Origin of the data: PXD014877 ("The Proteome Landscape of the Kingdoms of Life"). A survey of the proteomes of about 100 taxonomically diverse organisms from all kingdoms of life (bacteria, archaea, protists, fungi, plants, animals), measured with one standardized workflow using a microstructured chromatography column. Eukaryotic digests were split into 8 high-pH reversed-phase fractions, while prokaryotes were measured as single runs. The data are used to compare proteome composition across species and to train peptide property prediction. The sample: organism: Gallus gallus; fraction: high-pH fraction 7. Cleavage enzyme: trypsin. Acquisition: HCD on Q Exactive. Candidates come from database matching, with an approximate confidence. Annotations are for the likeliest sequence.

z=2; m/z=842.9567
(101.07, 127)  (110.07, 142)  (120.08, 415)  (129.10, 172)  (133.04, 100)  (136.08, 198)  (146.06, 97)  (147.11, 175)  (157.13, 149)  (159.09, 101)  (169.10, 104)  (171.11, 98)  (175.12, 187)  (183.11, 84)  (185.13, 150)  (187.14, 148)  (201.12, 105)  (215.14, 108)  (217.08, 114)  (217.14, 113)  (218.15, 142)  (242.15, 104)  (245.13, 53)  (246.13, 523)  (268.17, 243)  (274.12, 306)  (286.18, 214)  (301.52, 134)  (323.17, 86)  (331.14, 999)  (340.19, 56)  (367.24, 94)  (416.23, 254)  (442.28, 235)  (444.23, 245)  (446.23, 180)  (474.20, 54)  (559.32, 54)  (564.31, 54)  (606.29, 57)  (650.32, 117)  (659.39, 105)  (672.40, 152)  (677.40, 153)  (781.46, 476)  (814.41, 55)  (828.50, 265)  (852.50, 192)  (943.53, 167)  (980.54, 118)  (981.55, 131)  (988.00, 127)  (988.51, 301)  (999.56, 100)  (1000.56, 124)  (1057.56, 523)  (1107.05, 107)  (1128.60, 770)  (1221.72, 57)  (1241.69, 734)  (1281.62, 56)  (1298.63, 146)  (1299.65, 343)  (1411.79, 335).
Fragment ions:
| m/z | ion |
|---|---|
| 175.12 | y1 +R |
| 446.23 | y4 +AAE |
| 559.32 | y5 +L |
| 672.40 | y6 +L |
| 828.50 | y8 +GV |
| 943.53 | y9 +D |
| 1057.56 | y10 +N |
| 1128.60 | y11 +A |
| 1241.69 | y12 +L |
| 1411.79 | y14 +GI |
| 274.12 | b2 +C[Carbamidomethyl]L |
| 331.14 | b3 +G |
| 444.23 | b4 +I |
| 133.04 | a1 |
| 246.13 | a2 |
| 416.23 | a4 |
| 157.13 | LA-CO internal |
| 171.11 | LG internal |
| 185.13 | LA internal |
Proposed peptide: C[Carbamidomethyl]LGILANDGVLLAAER [0.99]
Mods: carbamidomethylation on C1; Molecular formula: C72H125N21O23S; Theoretical neutral mass: 1683.8978 Da; Error: +0.6 ppm; Matched intensity: 49%; Precursor neutral mass: 1683.899 Da; Specificity: one end was not made by the enzyme